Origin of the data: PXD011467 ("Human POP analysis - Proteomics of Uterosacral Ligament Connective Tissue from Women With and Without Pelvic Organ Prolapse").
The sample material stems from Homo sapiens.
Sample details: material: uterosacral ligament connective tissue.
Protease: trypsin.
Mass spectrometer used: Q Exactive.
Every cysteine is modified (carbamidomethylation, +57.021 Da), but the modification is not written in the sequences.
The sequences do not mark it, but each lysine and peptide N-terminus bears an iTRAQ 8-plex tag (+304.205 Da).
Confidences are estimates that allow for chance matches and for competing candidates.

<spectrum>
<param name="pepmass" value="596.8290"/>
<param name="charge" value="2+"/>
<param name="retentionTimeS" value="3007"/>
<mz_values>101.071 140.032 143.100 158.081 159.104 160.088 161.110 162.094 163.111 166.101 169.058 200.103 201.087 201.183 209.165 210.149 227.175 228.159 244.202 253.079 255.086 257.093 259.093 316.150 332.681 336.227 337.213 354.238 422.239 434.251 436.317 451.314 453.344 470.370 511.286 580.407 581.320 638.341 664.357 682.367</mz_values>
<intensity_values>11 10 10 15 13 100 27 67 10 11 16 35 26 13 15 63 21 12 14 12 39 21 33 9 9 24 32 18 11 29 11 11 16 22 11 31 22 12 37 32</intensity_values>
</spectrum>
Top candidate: EFTPPVQA, probability 35% / anything else, probability 65%
Precursor neutral mass: 1191.643 Da
Identified fragments: 511.286 = y5; 434.251 = b1; 581.320 = b2; 682.367 = b3; 200.103 = y2-H2O; 201.087 = y2-NH3; 664.357 = b3-H2O; 101.071 = imm. Q